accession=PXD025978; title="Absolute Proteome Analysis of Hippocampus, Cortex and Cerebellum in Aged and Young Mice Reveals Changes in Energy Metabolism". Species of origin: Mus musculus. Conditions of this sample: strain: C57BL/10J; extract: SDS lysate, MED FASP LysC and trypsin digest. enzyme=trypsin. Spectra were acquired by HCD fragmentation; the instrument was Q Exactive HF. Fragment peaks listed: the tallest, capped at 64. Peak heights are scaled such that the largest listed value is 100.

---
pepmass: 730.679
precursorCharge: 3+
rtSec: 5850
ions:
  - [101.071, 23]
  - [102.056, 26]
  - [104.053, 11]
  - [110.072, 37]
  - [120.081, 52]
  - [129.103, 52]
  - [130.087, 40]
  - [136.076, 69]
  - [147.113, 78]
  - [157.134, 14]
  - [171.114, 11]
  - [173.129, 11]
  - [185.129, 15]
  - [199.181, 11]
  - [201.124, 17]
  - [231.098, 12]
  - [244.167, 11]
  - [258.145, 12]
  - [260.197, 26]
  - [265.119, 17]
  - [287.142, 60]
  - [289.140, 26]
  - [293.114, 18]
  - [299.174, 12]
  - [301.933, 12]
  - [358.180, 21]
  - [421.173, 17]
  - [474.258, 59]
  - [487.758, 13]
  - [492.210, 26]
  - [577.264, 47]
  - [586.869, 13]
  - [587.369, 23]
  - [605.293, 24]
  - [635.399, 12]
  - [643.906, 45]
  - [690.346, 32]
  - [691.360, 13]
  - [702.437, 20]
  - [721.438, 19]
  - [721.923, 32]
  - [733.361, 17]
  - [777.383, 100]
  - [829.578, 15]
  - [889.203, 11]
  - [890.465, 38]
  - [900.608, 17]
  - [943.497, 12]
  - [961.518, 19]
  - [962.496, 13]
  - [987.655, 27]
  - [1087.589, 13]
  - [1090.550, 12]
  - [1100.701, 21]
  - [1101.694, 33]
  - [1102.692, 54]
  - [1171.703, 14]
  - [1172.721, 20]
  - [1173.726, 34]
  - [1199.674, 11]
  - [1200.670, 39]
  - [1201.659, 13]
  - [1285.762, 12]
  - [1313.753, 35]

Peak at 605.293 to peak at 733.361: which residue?
The peaks are 128.068 apart, matching glutamine (Q) with residue mass 128.059.

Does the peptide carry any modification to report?
The answer is no.

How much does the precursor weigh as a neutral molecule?
2189.015 Da. Working: subtract the proton mass 1.00728 from the m/z, then multiply by 3.

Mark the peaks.
y1 +K = 147.113, y4 +PTE = 474.258, y5 +C = 577.264, y5++ = 289.140, y6 +L = 690.346, y7 +S = 777.383, y8 +I = 890.465, y9 +A = 961.518, y10 +E = 1090.550, b2 +YE = 293.114, b3 +Q = 421.173, b4 +A = 492.210, b5 +I = 605.293, b6 +Q = 733.361, y1-H2O = 129.103, y1-NH3 = 130.087, y2-H2O = 258.145, y9-H2O = 943.497, a2 = 265.119, Q immonium = 101.071, E immonium = 102.056, Y immonium = 136.076

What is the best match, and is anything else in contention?
YEQAIQCYTEAISLCPTEK
Chance of being right: 99%
Not ruled out: nothing close

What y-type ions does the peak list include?
y1, y4, y5, y6, y7, y8, y9 and y10.

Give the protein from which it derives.
Mitochondrial import receptor subunit TOM70 (Tomm70, Q9CZW5), residues 133 to 151; the same sequence is also encoded elsewhere (other genes: 1).

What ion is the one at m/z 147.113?
m/z 147.113 is identified as y1, representing the last residue (K), charge 1+.